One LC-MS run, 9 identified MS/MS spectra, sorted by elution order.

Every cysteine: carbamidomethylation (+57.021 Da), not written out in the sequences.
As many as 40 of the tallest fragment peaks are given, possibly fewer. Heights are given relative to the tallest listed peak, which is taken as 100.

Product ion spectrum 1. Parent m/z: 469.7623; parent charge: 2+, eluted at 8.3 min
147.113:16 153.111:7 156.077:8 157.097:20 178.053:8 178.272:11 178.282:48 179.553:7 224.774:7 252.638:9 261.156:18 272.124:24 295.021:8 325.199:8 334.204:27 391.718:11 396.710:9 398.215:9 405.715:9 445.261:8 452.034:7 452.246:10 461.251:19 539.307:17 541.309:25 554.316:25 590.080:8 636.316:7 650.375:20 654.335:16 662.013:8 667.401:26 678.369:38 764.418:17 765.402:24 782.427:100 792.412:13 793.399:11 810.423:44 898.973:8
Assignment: GVDIRHNK (prob. 99%)
Precursor error: +0.7 ppm; Matched intensity: 61%; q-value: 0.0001; Order not fixed by the main ion series: G1-V2
Fragment ions: y1 (147.113) | b2 (157.097) | y2 (261.156) | b3 (272.124) | y5++ (334.204) | y6++ (391.718) | b7++ (396.710) | y3 (398.215) | p-NH3++ (461.251) | b5 (541.309) | y4 (554.316) | y5-NH3 (650.375) | y5 (667.401) | b6 (678.369) | y6-H2O (764.418) | y6-NH3 (765.402) | y6 (782.427) | b7 (792.412)

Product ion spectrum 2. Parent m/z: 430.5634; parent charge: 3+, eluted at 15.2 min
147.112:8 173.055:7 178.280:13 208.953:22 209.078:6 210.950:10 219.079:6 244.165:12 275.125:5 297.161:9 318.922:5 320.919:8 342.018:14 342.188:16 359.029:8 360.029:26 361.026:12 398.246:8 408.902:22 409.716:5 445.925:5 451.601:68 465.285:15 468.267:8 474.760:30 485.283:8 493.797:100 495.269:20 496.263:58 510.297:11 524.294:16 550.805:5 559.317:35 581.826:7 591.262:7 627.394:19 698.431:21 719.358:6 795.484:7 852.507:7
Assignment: GDMGGARTLQRK (prob. 90%)
Precursor error: +1.1 ppm; Matched intensity: 31%; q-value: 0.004; Protein: Semaphorin-4C (SEMA4C, Q9C0C4); Order not fixed by the main ion series: G1-D2, G5-R11
Fragment ions: y1 (147.112) | b2 (173.055) | GGAR internal (342.188) | y8++ (465.285) | y9-NH3++ (485.283) | y9++ (493.797) | y10-NH3++ (550.805) | y10++ (559.317) | y5-H2O (627.394)

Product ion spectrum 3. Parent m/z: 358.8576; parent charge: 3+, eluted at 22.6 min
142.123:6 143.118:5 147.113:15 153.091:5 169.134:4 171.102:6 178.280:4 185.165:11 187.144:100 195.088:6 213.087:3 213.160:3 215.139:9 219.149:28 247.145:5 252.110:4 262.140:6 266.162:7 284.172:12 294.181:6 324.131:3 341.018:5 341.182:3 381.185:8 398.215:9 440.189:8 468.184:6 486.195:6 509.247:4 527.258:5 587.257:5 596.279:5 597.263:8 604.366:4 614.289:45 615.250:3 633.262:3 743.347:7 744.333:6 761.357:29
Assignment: TIVFSENHK (prob. 99%)
Precursor error: +0.4 ppm; Matched intensity: 78%; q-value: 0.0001; Protein: Outer kinetochore KNL1 complex subunit KNL1 (KNL1, Q8NG31); Order not fixed by the main ion series: T1-I2
Fragment ions: y1 (147.113) | IV-CO internal (185.165) | a2 (187.144) | IV internal (213.160) | b2 (215.139) | VF-CO internal (219.149) | VF internal (247.145) | NH internal (252.110) | y2-H2O (266.162) | y2 (284.172) | y6++ (381.185) | y3 (398.215) | SENH internal (468.184) | y4-H2O (509.247) | y4 (527.258) | y5-H2O (596.279) | y5-NH3 (597.263) | y5 (614.289) | y6-H2O (743.347) | y6-NH3 (744.333) | y6 (761.357)

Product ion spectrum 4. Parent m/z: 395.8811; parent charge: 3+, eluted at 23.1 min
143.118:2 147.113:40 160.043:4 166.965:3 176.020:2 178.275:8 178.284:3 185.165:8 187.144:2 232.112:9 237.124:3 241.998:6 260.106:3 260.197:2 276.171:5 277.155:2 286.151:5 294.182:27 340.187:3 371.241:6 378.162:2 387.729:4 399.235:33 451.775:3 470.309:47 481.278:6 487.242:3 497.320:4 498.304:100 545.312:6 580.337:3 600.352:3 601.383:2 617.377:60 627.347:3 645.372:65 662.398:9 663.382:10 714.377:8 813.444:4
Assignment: IVCVSHETIK (prob. 90%)
Precursor error: -0.7 ppm; Matched intensity: 13%; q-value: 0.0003; Protein: Breast cancer type 2 susceptibility protein (BRCA2, P51587); Order not fixed by the main ion series: I1-V2, H6-T8
Fragment ions: y1 (147.113) | a2 (185.165) | y2 (260.197) | y8++ (487.242) | y5 (627.347) | y6 (714.377) | y7 (813.444)

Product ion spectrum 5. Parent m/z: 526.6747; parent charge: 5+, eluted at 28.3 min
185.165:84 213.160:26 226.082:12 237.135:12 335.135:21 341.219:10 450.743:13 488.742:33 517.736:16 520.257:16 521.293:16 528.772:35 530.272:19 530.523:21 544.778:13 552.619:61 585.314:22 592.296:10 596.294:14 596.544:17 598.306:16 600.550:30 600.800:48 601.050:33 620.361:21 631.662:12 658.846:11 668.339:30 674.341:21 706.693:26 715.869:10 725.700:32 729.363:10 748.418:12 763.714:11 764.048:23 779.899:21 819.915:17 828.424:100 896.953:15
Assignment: LVQNGPEVHPGANFIQQRHTQMK (prob. 99%)
Precursor error: +1.1 ppm; Matched intensity: 59%; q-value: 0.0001; Protein: DNA-directed RNA polymerase III subunit RPC1 (POLR3A, O14802); Order not fixed by the main ion series: L1-V2, E7-V8, G11-A12, Q16-K23
Fragment ions: a2 (185.165) | b2 (213.160) | VH internal (237.135) | b3 (341.219) | y8-NH3++ (520.257) | y8++ (528.772) | y14+++ (552.619) | y9++ (585.314) | y15+++ (598.306) | y10++ (658.846) | y17+++ (674.341) | y18+++ (706.693) | y11++ (715.869) | y19+++ (725.700) | y20+++ (763.714) | y20+++ M+1 (764.048) | y13++ (779.899) | y14-NH3++ (819.915) | y14++ (828.424) | y15++ (896.953)

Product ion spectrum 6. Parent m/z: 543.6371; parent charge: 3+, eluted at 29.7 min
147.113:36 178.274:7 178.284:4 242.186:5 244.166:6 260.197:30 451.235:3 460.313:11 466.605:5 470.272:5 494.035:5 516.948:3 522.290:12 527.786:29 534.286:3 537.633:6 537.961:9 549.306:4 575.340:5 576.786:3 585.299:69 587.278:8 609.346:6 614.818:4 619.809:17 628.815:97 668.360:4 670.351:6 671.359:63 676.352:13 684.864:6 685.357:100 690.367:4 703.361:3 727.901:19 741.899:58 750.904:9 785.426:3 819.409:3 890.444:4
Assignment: RIARELAEDDSILK (prob. 99%)
Precursor error: +0.1 ppm; Matched intensity: 86%; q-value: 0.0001; Protein: ATP synthase F(0) complex subunit e, mitochondrial (ATP5ME, P56385); Order not fixed by the main ion series: R1-L6
Fragment ions: y1 (147.113) | y2-H2O (242.186) | y2 (260.197) | y4 (460.313) | b8++ (470.272) | b9++ (527.786) | p-H2O+++ (537.633) | p-NH3+++ (537.961) | y5 (575.340) | b10-NH3++ (576.786) | b10++ (585.299) | b5-NH3 (609.346) | b11-H2O++ (619.809) | b11++ (628.815) | y12-H2O++ (671.359) | b12-H2O++ (676.352) | b12++ (685.357) | y6 (690.367) | y13-H2O++ (727.901) | b13++ (741.899) | y7 (819.409) | y8 (890.444)

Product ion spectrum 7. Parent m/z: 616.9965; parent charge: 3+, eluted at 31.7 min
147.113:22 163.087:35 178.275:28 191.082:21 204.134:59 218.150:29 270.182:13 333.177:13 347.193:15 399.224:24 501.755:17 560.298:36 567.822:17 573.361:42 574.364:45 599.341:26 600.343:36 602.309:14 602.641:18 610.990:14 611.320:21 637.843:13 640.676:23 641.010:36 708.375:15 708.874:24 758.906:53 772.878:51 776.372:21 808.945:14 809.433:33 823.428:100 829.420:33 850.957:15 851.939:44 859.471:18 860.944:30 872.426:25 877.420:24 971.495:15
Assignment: MTALARFRQAQLEEGK (prob. 90%)
Precursor error: +0.0 ppm; Matched intensity: 37%; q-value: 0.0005; Order not fixed by the main ion series: A3-Q11, L12-E13
Fragment ions: y1 (147.113) | y2 (204.134) | y3 (333.177) | p-H2O+++ (610.990) | p-NH3+++ (611.320) | b11++ (637.843) | y12-NH3++ (708.375) | y12-NH3++ M+1 (708.874) | b13++ (758.906) | y14++ (808.945) | b14++ (823.428) | y15-NH3++ (850.957) | b15++ (851.939) | y15++ (859.471)

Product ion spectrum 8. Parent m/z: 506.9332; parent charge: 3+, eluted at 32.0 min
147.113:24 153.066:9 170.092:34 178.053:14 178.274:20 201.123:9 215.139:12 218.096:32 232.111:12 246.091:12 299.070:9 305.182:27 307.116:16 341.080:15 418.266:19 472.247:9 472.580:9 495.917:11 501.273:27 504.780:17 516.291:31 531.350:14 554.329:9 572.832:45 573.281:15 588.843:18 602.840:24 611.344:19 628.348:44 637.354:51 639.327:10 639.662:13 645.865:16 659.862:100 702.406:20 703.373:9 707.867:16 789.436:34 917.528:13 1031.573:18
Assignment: NMEINKEELLGTK (prob. 99%)
Precursor error: +1.2 ppm; Matched intensity: 44%; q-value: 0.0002; Protein: Small ribosomal subunit protein mS35 (MRPS35, P82673); Order not fixed by the main ion series: N1-M2, G11-T12
Fragment ions: y1 (147.113) | y4-NH3++ (201.123) | a2 (218.096) | b2 (246.091) | y3 (305.182) | y4 (418.266) | y9++ (516.291) | y5 (531.350) | y10++ (572.832) | y11-H2O++ (628.348) | y11++ (637.354) | y7 (789.436) | y8 (917.528) | y9 (1031.573)

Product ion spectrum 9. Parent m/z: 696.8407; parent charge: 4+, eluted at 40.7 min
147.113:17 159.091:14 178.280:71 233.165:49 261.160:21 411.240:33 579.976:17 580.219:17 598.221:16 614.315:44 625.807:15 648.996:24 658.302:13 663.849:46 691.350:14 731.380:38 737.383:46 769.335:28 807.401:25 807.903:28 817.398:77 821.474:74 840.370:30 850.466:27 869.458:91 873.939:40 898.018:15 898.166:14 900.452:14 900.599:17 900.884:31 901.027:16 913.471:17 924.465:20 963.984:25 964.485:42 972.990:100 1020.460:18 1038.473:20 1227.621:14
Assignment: FLYGCQAPTICFVYQDPQGRHVK (prob. 99%)
Precursor error: +0.9 ppm; Matched intensity: 60%; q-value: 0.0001; Order not fixed by the main ion series: F1-L2, Y3-Q6, Y14-D16, P17-V22
Fragment ions: y1 (147.113) | a2 (233.165) | b2 (261.160) | y7++ (411.240) | y10++ (614.315) | y16+++ (648.996) | y11++ (663.849) | y12++ (737.383) | b6 (769.335) | y13++ (817.398) | y7 (821.474) | b7 (840.370) | y14++ (873.939) | y15++ (924.465) | y16-H2O++ (963.984) | y16-NH3++ (964.485) | y16++ (972.990) | b9-H2O (1020.460) | b9 (1038.473) | y10 (1227.621)

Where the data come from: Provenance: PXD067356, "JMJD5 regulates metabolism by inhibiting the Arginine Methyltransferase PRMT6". The study's record names Homo sapiens and Mus musculus. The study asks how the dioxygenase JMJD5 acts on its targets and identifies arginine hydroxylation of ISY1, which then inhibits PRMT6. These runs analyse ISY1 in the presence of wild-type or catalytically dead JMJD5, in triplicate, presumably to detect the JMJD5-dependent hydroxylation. enzyme=trypsin. Fragmentation: HCD; instrument: Orbitrap Fusion Lumos.